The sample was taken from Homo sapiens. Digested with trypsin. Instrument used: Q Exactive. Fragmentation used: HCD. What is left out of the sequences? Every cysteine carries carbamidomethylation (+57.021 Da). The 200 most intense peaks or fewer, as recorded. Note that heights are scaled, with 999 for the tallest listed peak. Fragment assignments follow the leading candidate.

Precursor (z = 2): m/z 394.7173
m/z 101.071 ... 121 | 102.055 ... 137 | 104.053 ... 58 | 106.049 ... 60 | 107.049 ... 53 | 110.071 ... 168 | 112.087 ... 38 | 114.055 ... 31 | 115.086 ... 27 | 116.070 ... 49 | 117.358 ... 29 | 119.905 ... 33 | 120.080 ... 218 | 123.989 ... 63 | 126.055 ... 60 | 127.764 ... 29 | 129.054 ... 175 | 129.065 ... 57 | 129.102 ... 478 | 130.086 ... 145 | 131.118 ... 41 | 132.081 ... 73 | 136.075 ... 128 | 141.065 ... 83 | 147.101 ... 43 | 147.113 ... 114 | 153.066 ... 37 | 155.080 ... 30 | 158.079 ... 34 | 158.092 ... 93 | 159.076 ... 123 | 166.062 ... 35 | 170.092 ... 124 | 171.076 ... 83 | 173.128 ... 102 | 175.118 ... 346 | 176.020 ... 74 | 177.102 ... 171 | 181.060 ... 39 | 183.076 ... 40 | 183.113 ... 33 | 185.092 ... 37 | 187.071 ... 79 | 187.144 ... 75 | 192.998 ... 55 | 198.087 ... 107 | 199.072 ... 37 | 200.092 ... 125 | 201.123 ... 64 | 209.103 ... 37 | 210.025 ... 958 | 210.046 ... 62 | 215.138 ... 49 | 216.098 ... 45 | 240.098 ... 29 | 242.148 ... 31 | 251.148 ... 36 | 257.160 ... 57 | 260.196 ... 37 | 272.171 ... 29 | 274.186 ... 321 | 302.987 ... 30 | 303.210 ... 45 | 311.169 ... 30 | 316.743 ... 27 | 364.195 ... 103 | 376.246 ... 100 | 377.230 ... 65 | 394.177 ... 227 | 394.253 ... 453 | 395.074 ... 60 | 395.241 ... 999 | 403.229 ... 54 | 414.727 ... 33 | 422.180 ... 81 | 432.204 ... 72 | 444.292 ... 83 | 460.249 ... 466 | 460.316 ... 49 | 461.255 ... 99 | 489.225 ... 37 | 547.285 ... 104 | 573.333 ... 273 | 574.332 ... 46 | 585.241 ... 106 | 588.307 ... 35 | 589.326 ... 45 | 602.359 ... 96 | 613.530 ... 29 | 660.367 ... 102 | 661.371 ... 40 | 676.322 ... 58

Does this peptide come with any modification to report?
The answer is no.

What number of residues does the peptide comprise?
Length: 7 residues.

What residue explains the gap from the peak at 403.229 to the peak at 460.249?
It works out to 57.020, which fits glycine (G) (residue mass 57.021).

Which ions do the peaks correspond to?
101.071 -> a(1)+ | 102.055 -> immonium E | 112.087 -> immonium R-NH3 | 158.092 -> y(1)-NH3+ | 175.118 -> y(1)+ | 198.087 -> b(2)-H2O+ | 199.072 -> b(2)-NH3+ | 216.098 -> b(2)+ | 257.160 -> y(2)-NH3+ | 274.186 -> y(2)+ | 311.169 -> b(3)-H2O+ | 403.229 -> y(3)+ | 460.249 -> y(4)+ | 461.255 -> y(4)+ M+1 | 573.333 -> y(5)+ | 574.332 -> y(5)+ M+1 | 660.367 -> y(6)+ | 661.371 -> y(6)+ M+1

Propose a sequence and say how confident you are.
- QSLGEVR (0.99)

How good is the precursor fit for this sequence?
The m/z calculates to 394.7167, so the error is +1.6 ppm.

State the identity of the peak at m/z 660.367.
Peak m/z 660.367 -> y(6)+: the last 6 residues (SLGEVR), charge 1+.

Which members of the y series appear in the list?
y1, y2, y3, y4, y5 and y6.